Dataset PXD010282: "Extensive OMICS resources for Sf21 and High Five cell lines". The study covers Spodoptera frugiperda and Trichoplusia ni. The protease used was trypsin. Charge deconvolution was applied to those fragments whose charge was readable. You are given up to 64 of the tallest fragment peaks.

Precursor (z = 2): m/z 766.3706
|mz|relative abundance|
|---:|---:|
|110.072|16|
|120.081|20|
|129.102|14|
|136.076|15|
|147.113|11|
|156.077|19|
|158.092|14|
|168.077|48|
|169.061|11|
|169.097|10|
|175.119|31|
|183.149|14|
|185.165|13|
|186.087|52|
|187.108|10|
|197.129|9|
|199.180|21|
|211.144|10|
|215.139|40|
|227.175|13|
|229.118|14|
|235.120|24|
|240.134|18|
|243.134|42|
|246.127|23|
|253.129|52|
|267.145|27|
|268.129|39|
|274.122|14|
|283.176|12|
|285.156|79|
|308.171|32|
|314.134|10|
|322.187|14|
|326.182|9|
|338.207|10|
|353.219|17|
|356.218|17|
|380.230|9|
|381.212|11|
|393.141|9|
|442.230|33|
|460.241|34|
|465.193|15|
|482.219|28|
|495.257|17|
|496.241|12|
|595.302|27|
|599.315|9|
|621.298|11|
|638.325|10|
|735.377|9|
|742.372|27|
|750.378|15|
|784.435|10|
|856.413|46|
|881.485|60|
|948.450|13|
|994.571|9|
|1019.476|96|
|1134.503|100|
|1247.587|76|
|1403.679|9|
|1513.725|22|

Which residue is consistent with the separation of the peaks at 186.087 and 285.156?
With a residue mass of 99.068, valine (V) matches the gap of 99.069.

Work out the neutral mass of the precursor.
1530.727 Da, which is the difference m/z − 1.00728 multiplied by 2.

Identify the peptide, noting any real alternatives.
1. QGVIDYNFLC(+57.02)FR [99%]

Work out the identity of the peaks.
y1 175.119, y2 322.187, y3 482.219, y4 595.302, y5 742.372, y6 856.413, y7 1019.476, y8 1134.503, y9 1247.587, y11 1403.679, b2 186.087, b3 285.156, y3-NH3 465.193, b2-H2O 168.077, b2-NH3 169.061, b3-H2O 267.145, b3-NH3 268.129, b4-H2O 380.230, b4-NH3 381.212, b5-H2O 495.257, b5-NH3 496.241, a2 158.092, internal-ID 229.118, internal-LC(+57.02)-CO 246.127, internal-LC(+57.02) 274.122, internal-DYN 393.141, imm F 120.081, imm Y 136.076

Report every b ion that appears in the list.
b2 and b3.

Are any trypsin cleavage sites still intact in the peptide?
It has none.

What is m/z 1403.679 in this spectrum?
m/z 1403.679 is y11: the last 11 residues (GVIDYNFLCFR), charge 1+.